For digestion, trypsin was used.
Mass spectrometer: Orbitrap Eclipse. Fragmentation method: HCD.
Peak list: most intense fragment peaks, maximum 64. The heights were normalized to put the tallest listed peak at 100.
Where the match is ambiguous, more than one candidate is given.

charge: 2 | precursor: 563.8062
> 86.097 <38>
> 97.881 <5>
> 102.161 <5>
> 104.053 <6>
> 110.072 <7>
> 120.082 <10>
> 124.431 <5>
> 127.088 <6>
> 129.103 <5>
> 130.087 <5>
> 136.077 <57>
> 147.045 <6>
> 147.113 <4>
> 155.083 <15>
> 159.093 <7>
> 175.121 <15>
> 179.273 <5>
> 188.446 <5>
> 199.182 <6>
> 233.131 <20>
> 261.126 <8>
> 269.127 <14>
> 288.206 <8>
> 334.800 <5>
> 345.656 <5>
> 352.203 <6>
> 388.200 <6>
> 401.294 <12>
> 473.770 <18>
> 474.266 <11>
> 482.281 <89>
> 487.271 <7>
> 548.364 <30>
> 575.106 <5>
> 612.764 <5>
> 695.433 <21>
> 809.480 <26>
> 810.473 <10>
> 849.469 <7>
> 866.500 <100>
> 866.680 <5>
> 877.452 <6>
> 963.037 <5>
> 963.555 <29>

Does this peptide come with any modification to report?
No, none to report.

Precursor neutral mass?
1125.598 Da, calculated as (m/z − 1.00728) × 2.

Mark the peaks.
y1 175.121, y2 288.206, y3 401.294, y4 548.364, y5 695.433, y6 809.480, y7 866.500, y8 963.555, y8²⁺ 482.281, b2 261.126, y7-NH3 849.469, y8-NH3²⁺ 473.770, a2 233.131, int. PG-CO 127.088, int. PG 155.083, int. PGN 269.127, Imm-L/I 86.097, Imm-F 120.082, Imm-Y 136.077

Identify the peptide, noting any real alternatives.
* YPGNFFLLR, probability 99%

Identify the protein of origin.
Serine/threonine-protein phosphatase PP1 isozyme 4 (TOPP4, P48484), residues 124 to 132; number of other genes with the same peptide: 1.